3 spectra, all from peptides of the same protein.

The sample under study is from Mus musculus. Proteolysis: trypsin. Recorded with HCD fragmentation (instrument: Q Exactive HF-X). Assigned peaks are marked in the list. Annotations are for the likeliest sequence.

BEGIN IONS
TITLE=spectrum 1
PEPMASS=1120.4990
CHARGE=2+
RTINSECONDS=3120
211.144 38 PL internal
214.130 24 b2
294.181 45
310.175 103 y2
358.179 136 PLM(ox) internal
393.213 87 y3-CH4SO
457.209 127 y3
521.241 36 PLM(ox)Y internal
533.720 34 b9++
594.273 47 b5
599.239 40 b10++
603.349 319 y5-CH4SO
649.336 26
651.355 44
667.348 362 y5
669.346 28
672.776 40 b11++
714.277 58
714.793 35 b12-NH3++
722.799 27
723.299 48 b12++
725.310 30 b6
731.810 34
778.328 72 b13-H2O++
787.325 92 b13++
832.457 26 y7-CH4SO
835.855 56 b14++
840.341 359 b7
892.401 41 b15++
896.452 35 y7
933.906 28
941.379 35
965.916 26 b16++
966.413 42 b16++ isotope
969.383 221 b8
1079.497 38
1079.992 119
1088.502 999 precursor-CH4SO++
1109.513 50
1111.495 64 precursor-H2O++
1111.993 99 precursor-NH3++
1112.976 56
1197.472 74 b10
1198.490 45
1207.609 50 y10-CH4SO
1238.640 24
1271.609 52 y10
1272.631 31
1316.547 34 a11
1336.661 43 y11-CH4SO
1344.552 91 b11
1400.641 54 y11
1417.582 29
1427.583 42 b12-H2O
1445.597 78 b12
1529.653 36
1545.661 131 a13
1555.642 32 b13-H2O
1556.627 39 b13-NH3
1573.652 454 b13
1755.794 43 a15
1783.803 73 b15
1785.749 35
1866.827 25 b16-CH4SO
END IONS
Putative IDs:
- RGHNEMDEPMFTQPLM(ox)YK: secure, 99%

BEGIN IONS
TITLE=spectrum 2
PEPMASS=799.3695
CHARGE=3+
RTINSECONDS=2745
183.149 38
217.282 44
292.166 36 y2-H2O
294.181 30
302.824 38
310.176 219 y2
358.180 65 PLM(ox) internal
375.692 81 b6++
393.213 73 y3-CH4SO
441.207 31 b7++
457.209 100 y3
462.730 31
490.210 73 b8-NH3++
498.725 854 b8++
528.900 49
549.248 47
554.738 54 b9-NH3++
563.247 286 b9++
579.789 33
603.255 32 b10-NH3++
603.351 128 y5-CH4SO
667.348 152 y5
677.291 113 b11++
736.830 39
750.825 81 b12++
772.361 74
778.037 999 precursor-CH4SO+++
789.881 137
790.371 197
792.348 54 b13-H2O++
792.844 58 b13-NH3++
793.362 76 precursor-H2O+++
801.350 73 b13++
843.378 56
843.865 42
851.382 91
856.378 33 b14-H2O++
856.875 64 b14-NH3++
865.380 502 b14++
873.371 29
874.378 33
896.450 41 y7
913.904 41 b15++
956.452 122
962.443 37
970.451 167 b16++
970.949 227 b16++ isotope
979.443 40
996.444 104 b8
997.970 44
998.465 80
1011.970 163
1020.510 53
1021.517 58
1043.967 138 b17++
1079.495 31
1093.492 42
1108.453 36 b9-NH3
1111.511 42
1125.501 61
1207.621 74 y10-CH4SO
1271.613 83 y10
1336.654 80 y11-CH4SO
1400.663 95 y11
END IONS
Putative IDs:
- RRGHNEMDEPMFTQPLM(ox)YK: secure, 99%

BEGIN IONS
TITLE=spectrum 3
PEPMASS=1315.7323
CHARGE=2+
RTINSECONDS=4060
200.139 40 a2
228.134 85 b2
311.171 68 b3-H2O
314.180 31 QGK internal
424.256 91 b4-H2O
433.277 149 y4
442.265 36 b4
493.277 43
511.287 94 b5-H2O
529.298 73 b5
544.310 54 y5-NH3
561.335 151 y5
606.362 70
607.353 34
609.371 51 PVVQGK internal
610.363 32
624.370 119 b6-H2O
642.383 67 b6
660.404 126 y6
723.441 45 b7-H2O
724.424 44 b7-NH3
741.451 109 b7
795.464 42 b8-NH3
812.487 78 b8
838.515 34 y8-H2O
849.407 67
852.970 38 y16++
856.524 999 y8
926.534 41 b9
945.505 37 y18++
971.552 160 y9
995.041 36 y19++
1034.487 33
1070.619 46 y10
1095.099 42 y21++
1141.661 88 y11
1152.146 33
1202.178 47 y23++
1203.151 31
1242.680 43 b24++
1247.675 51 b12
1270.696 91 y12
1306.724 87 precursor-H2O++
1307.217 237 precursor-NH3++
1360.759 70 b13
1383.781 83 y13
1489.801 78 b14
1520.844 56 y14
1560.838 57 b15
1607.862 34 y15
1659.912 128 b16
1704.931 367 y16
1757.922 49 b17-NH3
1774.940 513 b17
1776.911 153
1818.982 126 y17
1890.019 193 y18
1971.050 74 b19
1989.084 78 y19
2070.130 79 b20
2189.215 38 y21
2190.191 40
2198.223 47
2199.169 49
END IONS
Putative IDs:
- NITLSLVANPSHLEAVDPVVQGKTK: secure, 99%

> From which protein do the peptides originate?
2-oxoglutarate dehydrogenase-like, mitochondrial (Ogdhl, E9Q7L0).

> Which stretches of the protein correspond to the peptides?
NITLSLVANPSHLEAVDPVVQGKTK (371-395), RRGHNEMDEPMFTQPLMYK (516-534), RGHNEMDEPMFTQPLMYK (517-534).

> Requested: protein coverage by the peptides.
4% of the sequence (44 out of 1029 residues).